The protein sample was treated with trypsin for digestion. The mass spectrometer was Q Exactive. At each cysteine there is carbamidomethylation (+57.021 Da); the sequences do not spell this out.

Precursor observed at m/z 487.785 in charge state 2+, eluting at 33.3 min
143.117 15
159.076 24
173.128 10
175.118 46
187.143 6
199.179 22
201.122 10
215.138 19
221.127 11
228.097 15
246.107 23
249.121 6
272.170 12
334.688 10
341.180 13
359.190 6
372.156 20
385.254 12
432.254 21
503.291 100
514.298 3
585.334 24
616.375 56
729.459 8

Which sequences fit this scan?
TGSLIAVSAR
Confidence in the match: almost certain, 99%

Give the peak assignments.
503.291 = y5 | 616.375 = y6 | 175.118 = y1 | 159.076 = b2 | 246.107 = b3 | 432.254 = y4 | 228.097 = b3-18 | 341.180 = b4-18 | 173.128 = int. SL-28 | 201.122 = int. SL | 729.459 = y7 | 359.190 = b4

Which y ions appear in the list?
y1, y4, y5, y6 and y7.

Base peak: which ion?
The peak at m/z 503.291 is the ion y5, which here means the last 5 residues (AVSAR), charge 1+.

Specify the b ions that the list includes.
b2, b3 and b4.